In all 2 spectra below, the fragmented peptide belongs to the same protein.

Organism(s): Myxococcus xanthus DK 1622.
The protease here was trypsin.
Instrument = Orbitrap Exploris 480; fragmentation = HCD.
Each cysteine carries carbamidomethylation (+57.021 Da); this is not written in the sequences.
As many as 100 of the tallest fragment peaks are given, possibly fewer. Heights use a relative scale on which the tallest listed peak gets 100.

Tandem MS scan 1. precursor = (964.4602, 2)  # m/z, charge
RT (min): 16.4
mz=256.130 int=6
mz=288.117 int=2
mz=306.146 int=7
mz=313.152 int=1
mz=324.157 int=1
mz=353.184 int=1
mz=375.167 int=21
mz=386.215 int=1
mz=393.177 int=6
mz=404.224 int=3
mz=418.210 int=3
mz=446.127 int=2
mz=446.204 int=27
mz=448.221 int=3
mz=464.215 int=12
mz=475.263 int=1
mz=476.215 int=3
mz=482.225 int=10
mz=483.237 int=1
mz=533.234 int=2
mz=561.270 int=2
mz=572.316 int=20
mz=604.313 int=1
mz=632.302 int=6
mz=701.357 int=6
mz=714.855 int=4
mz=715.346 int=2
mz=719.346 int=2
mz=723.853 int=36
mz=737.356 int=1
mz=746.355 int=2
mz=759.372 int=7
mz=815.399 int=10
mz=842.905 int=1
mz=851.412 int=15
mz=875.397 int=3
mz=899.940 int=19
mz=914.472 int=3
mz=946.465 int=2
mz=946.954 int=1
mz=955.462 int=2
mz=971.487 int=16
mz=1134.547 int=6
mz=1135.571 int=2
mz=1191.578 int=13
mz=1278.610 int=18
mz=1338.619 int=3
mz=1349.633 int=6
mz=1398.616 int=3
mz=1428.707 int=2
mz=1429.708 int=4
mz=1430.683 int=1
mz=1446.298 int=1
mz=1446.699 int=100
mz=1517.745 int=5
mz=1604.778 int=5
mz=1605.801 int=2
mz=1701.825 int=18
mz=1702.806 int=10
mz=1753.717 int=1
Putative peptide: EPPSAPASGYGVNEPAGTAR
Estimated confidence: very high, 99%
Fragment assignments: 1446.699 = y15, 723.853 = y15++, 572.316 = y6, 899.940 = y19++, 1278.610 = y13, 1701.825 = y18, 971.487 = y10, 851.412 = y18++, 1191.578 = y12, 464.215 = b5-H2O, 482.225 = b5, 815.399 = y8, 306.146 = b3-H2O, 759.372 = y16++, 393.177 = b4-H2O, 1134.547 = y11, 256.130 = int(PSA), 632.302 = b7-H2O, 701.357 = y7, 1349.633 = y14, 1517.745 = y16, 1604.778 = y17, 714.855 = y15-H2O++, 476.215 = int(PASGY), 914.472 = y9, 404.224 = y4, 955.462 = precursor-H2O++, 719.346 = b8-H2O, 533.234 = int(PASGYG), 1428.707 = y15-H2O, 561.270 = b6-H2O, 715.346 = y15-NH3++, 737.356 = b8, 313.152 = int(PASG), 386.215 = y4-H2O, 842.905 = y18-NH3++, 324.157 = b3, 475.263 = y5, 353.184 = int(PPSA)

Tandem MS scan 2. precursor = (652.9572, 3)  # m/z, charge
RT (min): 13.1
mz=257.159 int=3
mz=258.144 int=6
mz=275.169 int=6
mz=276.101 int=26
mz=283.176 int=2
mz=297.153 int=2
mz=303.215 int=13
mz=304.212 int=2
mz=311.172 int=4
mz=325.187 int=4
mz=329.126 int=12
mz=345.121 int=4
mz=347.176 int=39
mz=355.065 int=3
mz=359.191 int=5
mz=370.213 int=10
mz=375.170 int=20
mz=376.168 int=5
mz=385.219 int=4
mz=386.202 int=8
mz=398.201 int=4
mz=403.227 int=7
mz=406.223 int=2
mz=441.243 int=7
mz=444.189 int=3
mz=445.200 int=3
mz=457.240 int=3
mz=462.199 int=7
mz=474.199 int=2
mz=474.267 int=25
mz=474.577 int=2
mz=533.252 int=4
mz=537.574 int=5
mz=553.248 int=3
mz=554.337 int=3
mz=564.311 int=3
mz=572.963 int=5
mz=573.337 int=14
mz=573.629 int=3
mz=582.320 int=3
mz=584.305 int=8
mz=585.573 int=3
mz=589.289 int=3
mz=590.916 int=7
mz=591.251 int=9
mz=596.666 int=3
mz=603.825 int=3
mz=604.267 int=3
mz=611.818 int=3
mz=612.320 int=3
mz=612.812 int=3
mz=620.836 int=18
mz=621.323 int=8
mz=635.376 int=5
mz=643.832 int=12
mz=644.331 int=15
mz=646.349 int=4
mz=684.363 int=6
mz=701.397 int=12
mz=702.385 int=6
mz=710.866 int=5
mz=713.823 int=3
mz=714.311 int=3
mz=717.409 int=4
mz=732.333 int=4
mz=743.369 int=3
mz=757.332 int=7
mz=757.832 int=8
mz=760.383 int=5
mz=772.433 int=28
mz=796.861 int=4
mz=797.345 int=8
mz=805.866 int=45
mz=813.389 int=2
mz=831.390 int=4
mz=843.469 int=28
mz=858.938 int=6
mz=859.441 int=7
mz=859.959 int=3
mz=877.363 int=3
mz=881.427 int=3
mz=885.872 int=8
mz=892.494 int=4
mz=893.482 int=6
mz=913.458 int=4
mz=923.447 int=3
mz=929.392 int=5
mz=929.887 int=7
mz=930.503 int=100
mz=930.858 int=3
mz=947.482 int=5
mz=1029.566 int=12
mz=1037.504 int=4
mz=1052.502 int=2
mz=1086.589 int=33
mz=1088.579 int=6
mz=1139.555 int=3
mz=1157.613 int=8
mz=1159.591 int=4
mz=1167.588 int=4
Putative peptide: VSCPSCQTNYNIDDKR
Estimated confidence: very high, 99%
Fragment assignments: 805.866 = y13++, 303.215 = y2, 329.126 = b3-H2O, 591.251 = y14+++ isotope, 885.872 = y14++, 797.345 = y13-NH3++, 757.832 = y12++ isotope, 590.916 = y14+++, 929.887 = y15++ isotope, 757.332 = y12++, 760.383 = y6, 537.574 = y13+++, 929.392 = y15++, 796.861 = y13-H2O++, 646.349 = y5, 1037.504 = y8, 444.189 = b4, 877.363 = y14-NH3++, 713.823 = y11++, 743.369 = y6-NH3, 923.447 = y7

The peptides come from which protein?
MJ0042 family finger-like domain/tetratricopeptide repeat protein (MXAN_1942, Q1DAZ3).